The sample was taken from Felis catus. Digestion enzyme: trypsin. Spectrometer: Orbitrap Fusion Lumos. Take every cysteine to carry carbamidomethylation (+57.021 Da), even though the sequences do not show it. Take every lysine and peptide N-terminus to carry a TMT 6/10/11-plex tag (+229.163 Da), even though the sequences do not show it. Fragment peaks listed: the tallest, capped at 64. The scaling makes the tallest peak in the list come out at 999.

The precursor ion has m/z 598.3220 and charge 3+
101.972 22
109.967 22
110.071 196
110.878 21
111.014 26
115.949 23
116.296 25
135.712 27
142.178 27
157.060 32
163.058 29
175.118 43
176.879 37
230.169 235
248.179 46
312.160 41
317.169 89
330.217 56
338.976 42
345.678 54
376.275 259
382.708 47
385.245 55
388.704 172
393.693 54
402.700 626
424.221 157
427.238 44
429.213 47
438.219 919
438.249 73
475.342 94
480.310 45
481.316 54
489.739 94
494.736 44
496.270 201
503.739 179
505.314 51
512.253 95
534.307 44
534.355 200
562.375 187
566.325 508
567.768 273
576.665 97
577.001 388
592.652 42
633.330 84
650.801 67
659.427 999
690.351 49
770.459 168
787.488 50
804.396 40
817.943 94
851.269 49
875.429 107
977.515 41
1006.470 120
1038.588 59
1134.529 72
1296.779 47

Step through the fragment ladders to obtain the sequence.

The precursor at m/z 598.3220 with charge 3+ has a neutral mass of 1791.944 Da.

Beginning at water plus a proton (19.018), read the y ions from the C-terminus:
y1 376.275: +357.257 = K(+229.16)
y2 475.342: +99.067 = V
y3 562.375: +87.033 = S
y4 659.427: +97.052 = P
y5 787.488: +128.061 = Q
Gap between the last y ion and the whole peptide (MH+): 1005.46 = a stretch that the mass alone does not identify

b series, read from the N-terminus, starting from a proton (1.007):
b2 496.270: +495.263 = a gap that may be E + H, after taking off the terminal +229.16 (this step gives no order)
b3 633.330: +137.060 = H
b4 690.351: +57.021 = G
b5 804.396: +114.045 = N
b6 875.429: +71.033 = A
b7 1006.470: +131.041 = M
b8 1134.529: +128.059 = Q

The steps fix [gap 495.263]HGNAMQPSVK, where a mass stands for residues that they leave open.

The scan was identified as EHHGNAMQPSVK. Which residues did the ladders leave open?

[+229.1629]-EH accounts for the 495.263 gap (calc. 495.264).
Calculated mass 1791.946 Da; observed 1791.944 Da.

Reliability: 99%
Fragment assignments:
110.07 → immonium H
230.17 → intact tag
317.17 → b3²⁺
330.22 → y4²⁺
345.68 → b4²⁺
376.28 → y1
385.25 → y5-H2O²⁺
393.69 → b5-H2O²⁺
402.70 → b5²⁺
429.21 → b6-H2O²⁺
438.22 → b6²⁺
475.34 → y2
494.74 → b7-H2O²⁺
496.27 → b2
503.74 → b7²⁺
562.38 → y3
567.77 → b8²⁺
633.33 → b3
650.80 → b10-H2O²⁺
659.43 → y4
690.35 → b4
770.46 → y5-NH3
787.49 → y5
804.40 → b5
875.43 → b6
1006.47 → b7
1134.53 → b8